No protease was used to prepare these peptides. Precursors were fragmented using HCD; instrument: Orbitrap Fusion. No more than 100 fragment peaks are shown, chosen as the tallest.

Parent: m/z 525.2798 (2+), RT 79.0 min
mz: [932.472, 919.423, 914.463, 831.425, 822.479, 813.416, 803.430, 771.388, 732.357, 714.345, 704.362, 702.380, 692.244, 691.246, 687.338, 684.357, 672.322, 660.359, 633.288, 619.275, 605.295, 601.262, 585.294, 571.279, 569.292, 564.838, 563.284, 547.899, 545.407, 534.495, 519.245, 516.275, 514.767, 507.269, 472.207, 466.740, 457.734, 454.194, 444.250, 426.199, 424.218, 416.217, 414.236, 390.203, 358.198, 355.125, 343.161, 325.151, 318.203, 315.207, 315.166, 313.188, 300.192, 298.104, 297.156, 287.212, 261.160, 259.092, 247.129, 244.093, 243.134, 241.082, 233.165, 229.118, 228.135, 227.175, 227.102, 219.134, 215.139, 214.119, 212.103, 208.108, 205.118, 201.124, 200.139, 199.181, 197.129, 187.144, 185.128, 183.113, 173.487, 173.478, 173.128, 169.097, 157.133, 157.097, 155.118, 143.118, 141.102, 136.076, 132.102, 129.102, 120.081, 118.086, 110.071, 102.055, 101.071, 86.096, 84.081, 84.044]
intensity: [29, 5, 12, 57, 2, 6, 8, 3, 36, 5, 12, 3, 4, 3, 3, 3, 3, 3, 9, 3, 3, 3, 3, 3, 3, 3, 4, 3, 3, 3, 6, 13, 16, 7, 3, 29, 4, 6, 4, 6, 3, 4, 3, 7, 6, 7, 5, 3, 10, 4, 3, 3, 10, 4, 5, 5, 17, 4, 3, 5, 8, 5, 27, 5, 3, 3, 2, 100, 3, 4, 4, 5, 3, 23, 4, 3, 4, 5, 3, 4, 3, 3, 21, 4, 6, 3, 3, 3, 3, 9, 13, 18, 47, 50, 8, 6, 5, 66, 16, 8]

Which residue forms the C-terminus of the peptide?
Valine (V).

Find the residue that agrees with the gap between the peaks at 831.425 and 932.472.
A residue mass of 101.048, that of threonine (T), matches the observed gap of 101.047.

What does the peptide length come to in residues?
Its length is 10 residues.

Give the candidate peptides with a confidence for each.
* FLEEGGVVTV | 99%

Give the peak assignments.
219.134 -> y2+, 86.096 -> imm L/I, 831.425 -> b8+, 118.086 -> y1+, 120.081 -> imm F, 732.357 -> b7+, 932.472 -> b9+, 233.165 -> a2+, 201.124 -> y2-H2O+, 129.102 -> GV-CO internal, 261.160 -> b2+, 516.275 -> prec-H2O++, 914.463 -> b9-H2O+, 704.362 -> a7+, 300.192 -> y3-H2O+, 318.203 -> y3+, 633.288 -> b6+, 84.044 -> imm E-H2O, 803.430 -> a8+, 243.134 -> LE internal, 390.203 -> b3+, 519.245 -> b4+, 102.055 -> imm E, 813.416 -> b8-H2O+, 241.082 -> EE-H2O internal, 714.345 -> b7-H2O+, 343.161 -> EGGV internal, 244.093 -> EGG internal, 214.119 -> GGV internal, 259.092 -> EE internal, 605.295 -> a6+, 157.097 -> GV internal, 771.388 -> y8-H2O+, 215.139 -> LE-CO internal, 313.188 -> GGVV internal, 660.359 -> y7+